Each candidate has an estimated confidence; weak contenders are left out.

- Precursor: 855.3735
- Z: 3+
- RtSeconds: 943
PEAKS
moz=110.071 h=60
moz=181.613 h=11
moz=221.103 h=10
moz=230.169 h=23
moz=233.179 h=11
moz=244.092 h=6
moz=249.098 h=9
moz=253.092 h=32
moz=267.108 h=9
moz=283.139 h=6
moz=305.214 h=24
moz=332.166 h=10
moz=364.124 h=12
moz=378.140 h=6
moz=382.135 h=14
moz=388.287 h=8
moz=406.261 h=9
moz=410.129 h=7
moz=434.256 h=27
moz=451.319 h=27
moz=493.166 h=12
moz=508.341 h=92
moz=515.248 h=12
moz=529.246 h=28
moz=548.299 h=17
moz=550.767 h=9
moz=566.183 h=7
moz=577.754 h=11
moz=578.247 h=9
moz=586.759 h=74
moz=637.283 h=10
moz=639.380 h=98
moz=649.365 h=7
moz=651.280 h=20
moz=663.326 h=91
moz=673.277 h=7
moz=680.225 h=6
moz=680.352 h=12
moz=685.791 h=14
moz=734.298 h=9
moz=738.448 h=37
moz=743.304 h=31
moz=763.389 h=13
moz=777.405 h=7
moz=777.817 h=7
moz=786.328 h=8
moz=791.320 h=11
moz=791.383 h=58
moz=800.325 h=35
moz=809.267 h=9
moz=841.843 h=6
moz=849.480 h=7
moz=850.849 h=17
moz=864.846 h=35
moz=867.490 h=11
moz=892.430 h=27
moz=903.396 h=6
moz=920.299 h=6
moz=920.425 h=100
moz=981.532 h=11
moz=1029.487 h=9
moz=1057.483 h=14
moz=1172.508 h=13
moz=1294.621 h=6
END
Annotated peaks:
451.319,y1
508.341,y2
639.380,y3
738.448,y4
867.490,y5
981.532,y6
434.256,b1
548.299,b2
663.326,b3
791.383,b4
920.425,b5
1057.483,b6
529.246,b6++
1172.508,b7
586.759,b7++
651.280,b8++
849.480,y5-H2O
1294.621,y9-H3PO4
903.396,b5-NH3
577.754,b7-H2O++
578.247,b7-NH3++
685.791,b9-H3PO4++
743.304,b10-H3PO4++
800.325,b11-H3PO4++
864.846,b12-H3PO4++
406.261,a1
763.389,a4
892.430,a5
1029.487,a6
244.092,int DQ
249.098,int EH-H2O
253.092,int HD
267.108,int EH
364.124,int EHD-H2O
382.135,int EHD
110.071,immonium H
305.214,cleaved tag
Interpretation: (+304.21)-ENDQEHDES(+79.97)DNEVMGK(+304.21) 0.99
Backbone bonds with an ion: 14 of 15 | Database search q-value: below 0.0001 | Precursor neutral mass: 2563.099 Da | Order not fixed by the main ion series: S9-D10

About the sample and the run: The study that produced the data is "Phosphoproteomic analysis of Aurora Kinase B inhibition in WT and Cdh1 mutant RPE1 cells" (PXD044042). Sample species: Homo sapiens. The protease here was trypsin. Fragment spectra were generated by HCD and measured on Orbitrap Eclipse.